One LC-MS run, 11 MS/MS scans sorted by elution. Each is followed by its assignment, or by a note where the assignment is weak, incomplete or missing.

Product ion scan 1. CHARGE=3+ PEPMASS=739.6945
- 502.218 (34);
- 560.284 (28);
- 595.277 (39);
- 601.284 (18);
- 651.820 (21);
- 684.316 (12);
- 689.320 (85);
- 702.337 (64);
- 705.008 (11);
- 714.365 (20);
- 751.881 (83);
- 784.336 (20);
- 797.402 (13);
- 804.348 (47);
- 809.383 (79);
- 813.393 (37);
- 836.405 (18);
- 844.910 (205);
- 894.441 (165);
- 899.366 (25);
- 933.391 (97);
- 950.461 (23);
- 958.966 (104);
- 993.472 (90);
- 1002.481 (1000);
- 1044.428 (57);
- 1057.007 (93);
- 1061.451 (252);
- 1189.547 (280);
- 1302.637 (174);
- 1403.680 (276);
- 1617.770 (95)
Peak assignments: [(560.284, "y4"), (689.320, "y5"), (804.348, "y6"), (933.391, "y7"), (1061.451, "y8"), (1189.547, "y9"), (595.277, "y9(2+)"), (1302.637, "y10"), (651.820, "y10(2+)"), (1403.680, "y11"), (702.337, "y11(2+)"), (751.881, "y12(2+)"), (1617.770, "y13"), (809.383, "y13(2+)"), (844.910, "y14(2+)"), (894.441, "y15(2+)"), (958.966, "y16(2+)"), (1002.481, "y17(2+)"), (1044.428, "y8-NH3"), (836.405, "y14-NH3(2+)"), (950.461, "y16-NH3(2+)"), (993.472, "y17-H2O(2+)")]
Putative peptide: NVSEVADVTLKQEDEQQER [99%]
Error: +2.7 ppm | Neutral mass: 2216.062 Da

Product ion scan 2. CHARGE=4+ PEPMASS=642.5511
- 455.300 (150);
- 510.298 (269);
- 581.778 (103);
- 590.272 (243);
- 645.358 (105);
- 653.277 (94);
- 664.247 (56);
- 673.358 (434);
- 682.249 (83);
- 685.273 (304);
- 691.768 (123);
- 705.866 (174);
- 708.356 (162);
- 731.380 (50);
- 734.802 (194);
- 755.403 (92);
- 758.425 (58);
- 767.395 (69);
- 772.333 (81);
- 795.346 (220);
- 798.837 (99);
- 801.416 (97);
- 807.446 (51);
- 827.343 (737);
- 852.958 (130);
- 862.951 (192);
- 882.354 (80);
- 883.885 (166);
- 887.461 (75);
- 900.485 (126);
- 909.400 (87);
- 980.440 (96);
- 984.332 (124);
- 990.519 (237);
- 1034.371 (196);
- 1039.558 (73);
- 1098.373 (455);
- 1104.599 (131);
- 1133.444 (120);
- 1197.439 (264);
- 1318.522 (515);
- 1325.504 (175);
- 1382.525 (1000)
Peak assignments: [(772.333, "y6"), (909.400, "y7"), (980.440, "y8"), (685.273, "y11(2+)"), (734.802, "y12(2+)"), (798.837, "y14(2+)"), (827.343, "y15(2+)"), (883.885, "y16(2+)"), (801.416, "b8"), (653.277, "y11-CH4SO(2+)"), (795.346, "y15-CH4SO(2+)"), (673.358, "int(PIVAEY)")]
Putative peptide: GAPIVAEYLGGAVNC[+57.0215]DAHHM[+15.9949]TDPR [90%]
Error: +2.3 ppm | Neutral mass: 2566.175 Da

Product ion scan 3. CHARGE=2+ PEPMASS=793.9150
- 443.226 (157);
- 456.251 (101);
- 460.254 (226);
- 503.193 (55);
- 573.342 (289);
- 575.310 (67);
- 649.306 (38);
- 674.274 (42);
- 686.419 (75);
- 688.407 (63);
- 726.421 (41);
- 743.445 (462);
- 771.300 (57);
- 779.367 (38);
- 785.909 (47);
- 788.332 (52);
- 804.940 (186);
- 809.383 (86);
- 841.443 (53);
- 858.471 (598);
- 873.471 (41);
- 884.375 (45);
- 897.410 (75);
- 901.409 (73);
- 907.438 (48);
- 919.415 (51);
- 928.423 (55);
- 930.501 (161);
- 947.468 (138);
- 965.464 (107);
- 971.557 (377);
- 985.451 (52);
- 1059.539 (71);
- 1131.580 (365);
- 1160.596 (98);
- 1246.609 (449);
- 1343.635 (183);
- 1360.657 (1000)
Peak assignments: [(460.254, "y4"), (573.342, "y5"), (686.419, "y6"), (743.445, "y7"), (858.471, "y8"), (971.557, "y9"), (1131.580, "y10"), (1246.609, "y11"), (1360.657, "y12"), (456.251, "b4"), (901.409, "b8"), (443.226, "y4-NH3"), (726.421, "y7-NH3"), (841.443, "y8-NH3"), (1343.635, "y12-NH3"), (884.375, "b8-NH3"), (503.193, "int(INDC[+57.0215])")]
Putative peptide: IINDC[+57.0215]LDGLIQNAK [99%]
Error: +1.3 ppm | Neutral mass: 1585.815 Da

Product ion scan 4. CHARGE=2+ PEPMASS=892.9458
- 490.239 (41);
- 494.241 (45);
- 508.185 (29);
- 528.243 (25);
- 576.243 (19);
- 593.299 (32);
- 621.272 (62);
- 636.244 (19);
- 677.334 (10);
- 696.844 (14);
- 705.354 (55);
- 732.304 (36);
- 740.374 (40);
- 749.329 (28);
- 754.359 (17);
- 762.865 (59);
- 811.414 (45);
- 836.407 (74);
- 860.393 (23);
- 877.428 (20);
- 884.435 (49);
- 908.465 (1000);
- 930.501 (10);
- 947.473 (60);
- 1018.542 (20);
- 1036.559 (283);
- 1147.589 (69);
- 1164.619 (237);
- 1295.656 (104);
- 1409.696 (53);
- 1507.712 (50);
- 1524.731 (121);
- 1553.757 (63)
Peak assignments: [(494.241, "y4"), (593.299, "y5"), (740.374, "y6"), (811.414, "y7"), (908.465, "y8"), (1036.559, "y9"), (1164.619, "y10"), (1295.656, "y11"), (1409.696, "y12"), (705.354, "y12(2+)"), (1524.731, "y13"), (762.865, "y13(2+)"), (836.407, "y14(2+)"), (490.239, "b4"), (621.272, "b5"), (749.329, "b6"), (877.428, "b7"), (1553.757, "b13"), (1018.542, "y9-H2O"), (1147.589, "y10-NH3"), (696.844, "y12-NH3(2+)"), (1507.712, "y13-NH3"), (754.359, "y13-NH3(2+)"), (732.304, "b6-NH3"), (860.393, "b7-NH3"), (884.435, "prec-NH3(2+)"), (508.185, "int(FDNM)"), (677.334, "int(PAFVFD)")]
Putative peptide: IFDNMQKPAFVFDGR [99%]
Error: +3.1 ppm | Neutral mass: 1783.877 Da

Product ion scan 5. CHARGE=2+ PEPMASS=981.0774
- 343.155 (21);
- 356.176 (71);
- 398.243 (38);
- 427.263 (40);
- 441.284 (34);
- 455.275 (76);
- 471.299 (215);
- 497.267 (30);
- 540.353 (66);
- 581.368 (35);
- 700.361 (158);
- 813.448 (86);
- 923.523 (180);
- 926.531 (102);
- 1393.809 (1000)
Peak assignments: [(700.361, "y8"), (813.448, "y9"), (926.531, "y10"), (1393.809, "y15"), (581.368, "int(PGSLIL)")]
Putative peptide: VLGGGLAPGSLILIGGDPGIGK [60%]
Neutral mass: 1960.140 Da

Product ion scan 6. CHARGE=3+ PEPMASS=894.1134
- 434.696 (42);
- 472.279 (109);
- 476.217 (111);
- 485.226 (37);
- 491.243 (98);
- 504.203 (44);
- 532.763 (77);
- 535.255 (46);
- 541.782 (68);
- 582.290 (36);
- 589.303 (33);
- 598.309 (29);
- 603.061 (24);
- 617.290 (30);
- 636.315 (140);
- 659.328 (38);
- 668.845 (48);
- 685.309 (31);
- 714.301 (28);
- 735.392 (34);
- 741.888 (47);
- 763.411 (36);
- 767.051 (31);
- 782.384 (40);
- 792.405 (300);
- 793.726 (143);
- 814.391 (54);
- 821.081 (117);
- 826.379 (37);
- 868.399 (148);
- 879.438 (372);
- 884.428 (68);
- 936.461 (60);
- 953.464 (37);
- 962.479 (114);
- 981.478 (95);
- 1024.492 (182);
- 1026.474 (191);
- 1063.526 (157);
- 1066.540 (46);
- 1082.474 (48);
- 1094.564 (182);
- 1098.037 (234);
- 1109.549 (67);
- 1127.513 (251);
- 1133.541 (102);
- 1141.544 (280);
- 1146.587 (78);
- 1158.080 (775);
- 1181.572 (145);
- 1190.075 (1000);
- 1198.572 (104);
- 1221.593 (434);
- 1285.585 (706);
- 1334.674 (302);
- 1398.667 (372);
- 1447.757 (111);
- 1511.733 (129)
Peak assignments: [(636.315, "y5"), (735.392, "y6"), (792.405, "y7"), (879.438, "y8"), (1026.474, "y9"), (1127.513, "y10"), (1198.572, "y11"), (1285.585, "y12"), (1398.667, "y13"), (1511.733, "y14"), (1024.492, "y19(2+)"), (1098.037, "y20(2+)"), (1141.544, "y21(2+)"), (1190.075, "y22(2+)"), (793.726, "y22(3+)"), (741.888, "b14(2+)"), (962.479, "y9-CH4SO"), (1063.526, "y10-CH4SO"), (1221.593, "y12-CH4SO"), (1334.674, "y13-CH4SO"), (1447.757, "y14-CH4SO"), (1109.549, "y21-CH4SO(2+)"), (1158.080, "y22-CH4SO(2+)"), (1181.572, "y22-NH3(2+)"), (936.461, "b18-NH3(2+)"), (617.290, "int(PSFGDL)")]
Putative peptide: LSTPSFGDLNHLISATM[+15.9949]SGVTC[+57.0215]SLR [99%]
Error: +7.0 ppm | Neutral mass: 2679.318 Da

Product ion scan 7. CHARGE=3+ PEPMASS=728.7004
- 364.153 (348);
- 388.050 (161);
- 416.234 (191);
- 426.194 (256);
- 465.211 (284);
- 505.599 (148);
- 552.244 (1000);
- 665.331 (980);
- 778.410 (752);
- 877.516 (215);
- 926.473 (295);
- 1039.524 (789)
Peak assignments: [(465.211, "y4"), (552.244, "y5"), (665.331, "y6"), (778.410, "y7"), (1039.524, "y9")]
Putative peptide: AMGIAPDVNLYNFLISTC[+57.0215]GK [90%]
Error: +1.8 ppm | Neutral mass: 2183.079 Da

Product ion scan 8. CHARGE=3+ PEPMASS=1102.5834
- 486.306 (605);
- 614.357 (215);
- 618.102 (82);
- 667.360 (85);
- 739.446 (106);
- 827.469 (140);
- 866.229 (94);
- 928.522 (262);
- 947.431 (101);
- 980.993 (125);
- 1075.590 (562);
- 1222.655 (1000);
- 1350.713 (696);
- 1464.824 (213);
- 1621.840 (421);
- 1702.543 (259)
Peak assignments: [(486.306, "y4"), (614.357, "y5"), (827.469, "y7"), (928.522, "y8"), (1075.590, "y9"), (1222.655, "y10"), (1350.713, "y11"), (1621.840, "y14"), (739.446, "b7"), (667.360, "y11-NH3(2+)")]
Putative peptide: AKNQALLQMQDVSSAVSALQFFTNVQPTIR [90%]
Error: +1.4 ppm | Neutral mass: 3304.728 Da

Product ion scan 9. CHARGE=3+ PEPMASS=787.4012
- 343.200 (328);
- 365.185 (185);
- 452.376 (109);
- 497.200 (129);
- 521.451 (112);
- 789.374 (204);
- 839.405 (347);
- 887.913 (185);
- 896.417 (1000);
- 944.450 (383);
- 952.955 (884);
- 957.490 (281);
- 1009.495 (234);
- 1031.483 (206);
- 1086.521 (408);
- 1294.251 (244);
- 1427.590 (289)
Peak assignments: [(365.185, "y3"), (957.490, "y8"), (1086.521, "y9"), (839.405, "y14(2+)"), (896.417, "y15(2+)"), (952.955, "y16(2+)"), (1009.495, "y17(2+)"), (343.200, "b4"), (887.913, "y15-NH3(2+)"), (944.450, "y16-NH3(2+)")]
Putative peptide: ASAIILNTFDDLEHDVIQSMK [90%]
Error: +3.7 ppm | Neutral mass: 2359.182 Da

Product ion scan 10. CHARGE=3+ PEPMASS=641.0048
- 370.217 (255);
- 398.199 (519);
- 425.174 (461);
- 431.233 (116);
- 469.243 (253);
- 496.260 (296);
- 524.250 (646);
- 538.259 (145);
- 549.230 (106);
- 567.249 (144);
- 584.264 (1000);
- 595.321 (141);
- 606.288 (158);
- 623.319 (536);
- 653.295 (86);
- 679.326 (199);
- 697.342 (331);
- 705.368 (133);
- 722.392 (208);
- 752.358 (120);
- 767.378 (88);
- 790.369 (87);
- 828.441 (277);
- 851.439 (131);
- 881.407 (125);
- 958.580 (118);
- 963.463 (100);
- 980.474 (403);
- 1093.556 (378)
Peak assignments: [(828.441, "y8"), (425.174, "b3"), (524.250, "b4"), (623.319, "b5"), (722.392, "b6"), (851.439, "b7"), (980.474, "b8"), (1093.556, "b9"), (606.288, "b5-NH3"), (705.368, "b6-NH3"), (963.463, "b8-NH3"), (595.321, "a5"), (469.243, "int(PSNVA)"), (584.264, "int(PSNVAD)")]
Putative peptide: FYNVVVEELPSNVADLL [90%]
Error: +2.4 ppm | Neutral mass: 1919.993 Da

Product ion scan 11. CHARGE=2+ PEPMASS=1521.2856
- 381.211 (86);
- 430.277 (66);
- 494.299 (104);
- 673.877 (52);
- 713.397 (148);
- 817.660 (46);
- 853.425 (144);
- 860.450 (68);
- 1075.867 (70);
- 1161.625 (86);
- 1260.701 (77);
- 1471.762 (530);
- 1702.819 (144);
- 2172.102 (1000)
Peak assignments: [(430.277, "y4"), (713.397, "y7"), (860.450, "y8"), (1161.625, "y11"), (1260.701, "y12"), (1471.762, "y14"), (2172.102, "y20"), (381.211, "b4-NH3"), (494.299, "b5-NH3"), (853.425, "b8-NH3")]
Putative peptide: QVVALC[+57.0215]QAPFLLDDPNVGMLFPADAIAR [90%]
Error: +1.7 ppm | Neutral mass: 3040.557 Da

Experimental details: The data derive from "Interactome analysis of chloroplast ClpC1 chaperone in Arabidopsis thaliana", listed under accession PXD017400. Source species: Arabidopsis thaliana. The sample: material: rosette leaf, StrepTactin affinity eluate. Cleaved with trypsin. Instrument = Q Exactive.